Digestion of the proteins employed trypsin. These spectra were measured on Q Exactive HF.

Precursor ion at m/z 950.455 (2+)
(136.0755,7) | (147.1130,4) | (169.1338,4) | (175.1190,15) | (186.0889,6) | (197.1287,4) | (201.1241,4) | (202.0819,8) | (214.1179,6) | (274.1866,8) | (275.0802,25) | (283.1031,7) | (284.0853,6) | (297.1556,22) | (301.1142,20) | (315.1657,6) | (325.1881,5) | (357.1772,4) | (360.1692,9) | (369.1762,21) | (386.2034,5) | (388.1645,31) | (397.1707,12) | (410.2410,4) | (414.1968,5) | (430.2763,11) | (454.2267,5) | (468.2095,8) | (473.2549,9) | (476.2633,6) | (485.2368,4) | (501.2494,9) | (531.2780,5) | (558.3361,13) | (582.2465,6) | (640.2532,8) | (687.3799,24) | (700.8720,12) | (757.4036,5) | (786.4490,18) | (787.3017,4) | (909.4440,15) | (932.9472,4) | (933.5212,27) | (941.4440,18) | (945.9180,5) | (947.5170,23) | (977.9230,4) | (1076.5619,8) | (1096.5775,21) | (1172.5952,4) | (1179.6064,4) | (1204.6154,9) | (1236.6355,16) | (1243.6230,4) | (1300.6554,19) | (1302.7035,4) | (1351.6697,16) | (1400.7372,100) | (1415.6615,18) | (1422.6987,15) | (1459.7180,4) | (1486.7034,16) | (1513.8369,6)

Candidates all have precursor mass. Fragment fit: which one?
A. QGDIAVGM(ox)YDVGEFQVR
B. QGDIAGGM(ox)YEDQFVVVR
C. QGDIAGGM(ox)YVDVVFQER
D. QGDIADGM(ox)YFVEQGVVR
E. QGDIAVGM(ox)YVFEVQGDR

D, which is QGDIADGM(ox)YFVEQGVVR. Ion matches (b and y): 8 for A, 8 for B, 7 for C, 16 for D and 7 for E.

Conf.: 0.90
Fragment matches: 933.5212 is y8; 687.3799 is y6; 1096.5775 is y9; 301.1142 is b3; 1300.6554 is y11; 786.4490 is y7; 1415.6615 is y12; 941.4440 is parent-H2O++; 1236.6355 is y11-CH4SO; 1351.6697 is y12-CH4SO; 1486.7034 is y13; 175.1190 is y1; 1422.6987 is y13-CH4SO; 558.3361 is y5; 397.1707 is b4-NH3; 430.2763 is y4; 468.2095 is b5-NH3; 274.1866 is y2; 640.2532 is b7-NH3; 283.1031 is b3-H2O; 136.0755 is Imm-Y; 284.0853 is b3-NH3; 582.2465 is b6-H2O; 186.0889 is b2; 414.1968 is b4; 386.2034 is a4; 1243.6230 is y10; 787.3017 is b8-NH3; 485.2368 is b5; 357.1772 is internal-VEQ
Likely also present: GGC(cam)IIPVQEPSVTTSLSR/2 at m/z 951.00, with 275.0802 is b3; 388.1645 is b4; 501.2494 is b5; 947.5170 is y9; 1076.5619 is y10; 1204.6154 is y11; 1400.7372 is y13